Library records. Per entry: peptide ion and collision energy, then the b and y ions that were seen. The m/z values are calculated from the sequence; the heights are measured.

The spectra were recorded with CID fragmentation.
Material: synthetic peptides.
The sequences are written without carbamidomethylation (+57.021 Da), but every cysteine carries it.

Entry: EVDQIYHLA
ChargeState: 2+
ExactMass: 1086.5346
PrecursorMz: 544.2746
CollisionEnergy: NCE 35
# m/z	rel. int.	label
203.139	40	y2
229.118	50	b2
340.198	410	y3
344.145	20	b3
372.706	40	y6 2+
430.219	270	y7 2+
443.209	60	b7 2+
472.204	50	b4
479.753	30	y8 2+
499.751	180	b8 2+
503.261	999	y4
585.288	100	b5
616.345	519	y5
744.404	60	y6
748.351	110	b6
859.431	250	y7
885.410	30	b7

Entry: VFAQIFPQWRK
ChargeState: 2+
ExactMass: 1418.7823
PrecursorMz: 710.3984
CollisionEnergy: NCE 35
# m/z	rel. int.	label
247.144	110	b2
303.214	30	y2
318.181	60	b3
431.240	30	y6 2+
446.240	80	b4
487.782	40	y7 2+
489.293	70	y3
551.811	120	y8 2+
559.324	170	b5
587.330	420	y9 2+
617.352	170	y4
637.346	120	b10 2+
660.864	260	y10 2+
714.405	440	y5
803.445	40	b7
861.473	999	y6
931.504	20	b8
974.557	370	y7
1102.616	100	y8
1117.583	40	b9
1173.653	130	y9
1273.684	90	b10

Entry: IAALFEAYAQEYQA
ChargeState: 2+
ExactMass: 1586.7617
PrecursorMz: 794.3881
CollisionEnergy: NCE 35
# m/z	rel. int.	label
256.166	34	b3
369.250	85	b4
381.177	136	y3
510.219	152	y4
516.318	203	b5
638.278	373	y5
645.361	423	b6
709.315	779	y6
716.398	745	b7
872.378	576	y7
879.461	999	b8
943.416	237	y8
950.498	508	b9
1072.458	152	y9
1078.557	643	b10
1207.599	677	b11
1219.527	119	y10
1332.611	51	y11
1370.663	406	b12

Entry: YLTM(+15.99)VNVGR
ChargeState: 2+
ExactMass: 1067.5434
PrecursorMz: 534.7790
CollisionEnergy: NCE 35
# m/z	rel. int.	label
175.119	60	y1
232.140	100	y2
277.155	180	b2
331.209	70	y3
346.181	10	y6 2+
378.202	80	b3
396.705	629	y7 2+
445.252	320	y4
453.247	100	y8 2+
525.238	999	b4
544.320	270	y5
624.306	270	b5
691.356	220	y6
738.349	90	b6
792.403	849	y7
837.417	60	b7
894.439	50	b8
905.487	30	y8

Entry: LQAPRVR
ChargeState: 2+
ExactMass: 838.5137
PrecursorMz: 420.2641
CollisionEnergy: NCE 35
# m/z	rel. int.	label
175.119	533	y1
242.150	999	b2
264.174	383	y4 2+
274.187	117	y2
299.693	599	y5 2+
313.187	283	b3
333.208	33	b6 2+
363.722	716	y6 2+
430.288	33	y3
527.341	599	y4
566.341	266	b5
598.378	916	y5
665.409	433	b6
726.437	50	y6

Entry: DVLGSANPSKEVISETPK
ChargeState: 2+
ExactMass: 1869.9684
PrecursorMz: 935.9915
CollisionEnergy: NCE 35
# m/z	rel. int.	label
328.187	23	b3
345.213	103	y3
385.208	46	b4
472.240	23	b5
474.256	23	y4
515.793	23	y9 2+
543.277	92	b6
559.309	11	y10 2+
561.288	276	y5
599.309	11	b12 2+
607.835	69	y11 2+
655.851	57	b13 2+
657.320	69	b7
664.856	57	y12 2+
674.372	149	y6
699.367	34	b14 2+
700.375	103	y13 2+
743.891	184	y14 2+
754.373	46	b8
763.888	34	b15 2+
772.402	264	y15 2+
773.440	161	y7
814.412	57	b16 2+
828.944	482	y16 2+
878.478	448	y17 2+
902.483	138	y8
969.500	23	b10
1030.578	69	y9
1098.543	115	b11
1117.610	80	y10
1197.611	230	b12
1214.663	999	y11
1310.695	230	b13
1328.706	321	y12
1397.727	57	b14
1399.743	115	y13
1486.775	80	y14
1526.770	115	b15
1543.796	115	y15
1627.817	264	b16
1656.880	23	y16

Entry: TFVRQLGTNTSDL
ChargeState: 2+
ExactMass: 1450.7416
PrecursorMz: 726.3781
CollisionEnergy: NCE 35
# m/z	rel. int.	label
247.129	30	y2
249.123	40	b2
334.161	50	y3
348.192	30	b3
435.209	80	y4
504.293	120	b4
509.277	30	b9 2+
549.251	140	y5
559.801	150	b10 2+
602.320	90	y11 2+
603.317	130	b11 2+
632.352	200	b5
650.299	130	y6
660.831	999	b12 2+
675.854	20	y12 2+
707.321	390	y7
745.436	769	b6
802.457	220	b7
820.405	120	y8
903.505	310	b8
948.463	70	y9
1017.548	220	b9
1104.564	110	y10
1118.595	190	b10
1203.633	60	y11
1205.627	80	b11
1320.654	20	b12

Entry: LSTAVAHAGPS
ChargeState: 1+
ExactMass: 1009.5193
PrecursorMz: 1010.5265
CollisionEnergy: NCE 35
# m/z	rel. int.	label
468.220	200	y5
472.277	20	b5
539.257	140	y6
543.314	40	b6
638.326	110	y7
680.373	390	b7
709.363	60	y8
751.410	999	b8
808.431	759	b9
810.410	70	y9
897.442	10	y10
905.484	230	b10

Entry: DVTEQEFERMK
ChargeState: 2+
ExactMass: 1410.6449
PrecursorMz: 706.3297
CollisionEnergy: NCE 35
# m/z	rel. int.	label
215.103	30	b2
278.153	60	y2
316.150	60	b3
355.686	10	y5 2+
434.254	290	y3
445.193	60	b4
484.237	100	y7 2+
548.758	100	y8 2+
563.297	170	y4
567.757	100	b9 2+
573.251	80	b5
599.282	999	y9 2+
633.277	60	b10 2+
648.816	729	y10 2+
710.365	190	y5
839.408	310	y6
849.362	40	b7
967.467	430	y7
978.405	50	b8
1096.509	160	y8
1134.506	170	b9
1197.557	150	y9
1265.547	190	b10

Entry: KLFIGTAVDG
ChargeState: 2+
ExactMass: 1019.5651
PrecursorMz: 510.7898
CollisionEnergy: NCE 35
# m/z	rel. int.	label
191.066	340	y2
242.186	40	b2
290.135	70	y3
330.708	20	b6 2+
361.172	110	y4
366.226	30	b7 2+
389.255	190	b3
415.760	130	b8 2+
462.219	50	y5
473.274	629	b9 2+
502.339	749	b4
519.241	160	y6
559.360	60	b5
632.325	230	y7
660.408	190	b6
731.445	240	b7
779.393	50	y8
830.513	999	b8
945.540	20	b9

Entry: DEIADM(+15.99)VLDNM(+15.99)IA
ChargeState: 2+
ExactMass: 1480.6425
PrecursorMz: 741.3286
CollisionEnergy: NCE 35
# m/z	rel. int.	label
245.077	89	b2
350.174	60	y3
358.161	149	b3
429.198	119	b4
464.217	164	y4
544.225	89	b5
579.244	537	y5
691.260	403	b6
692.328	775	y6
790.329	641	b7
791.397	328	y7
903.413	999	b8
938.432	149	y8
1018.440	298	b9
1053.459	239	y9
1124.496	209	y10
1132.483	89	b10
1279.518	522	b11

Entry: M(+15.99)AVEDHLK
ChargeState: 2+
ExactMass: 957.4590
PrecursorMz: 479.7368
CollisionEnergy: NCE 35
# m/z	rel. int.	label
147.113	44	y1
219.080	366	b2
260.197	78	y2
318.148	522	b3
350.142	11	b6 2+
370.701	100	y6 2+
397.256	189	y3
406.684	44	b7 2+
512.283	166	y4
562.218	89	b5
641.325	999	y5
699.277	122	b6
740.394	888	y6
811.431	155	y7
812.361	255	b7

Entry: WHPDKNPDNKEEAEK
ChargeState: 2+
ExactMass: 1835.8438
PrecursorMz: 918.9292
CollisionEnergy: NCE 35
# m/z	rel. int.	label
324.146	500	b2
347.193	60	y3
438.212	10	b7 2+
476.235	110	y4
536.225	200	b4
605.278	40	y5
651.320	90	y11 2+
664.320	40	b5
745.837	110	b12 2+
757.360	809	y13 2+
778.363	70	b6
825.890	220	y14 2+
845.876	330	b14 2+
847.416	320	y7
875.416	20	b7
962.443	80	y8
990.443	120	b8
1059.495	639	y9
1173.538	260	y10
1301.633	350	y11
1361.623	20	b11
1416.660	30	y12
1490.666	110	b12
1513.713	999	y13
1561.703	30	b13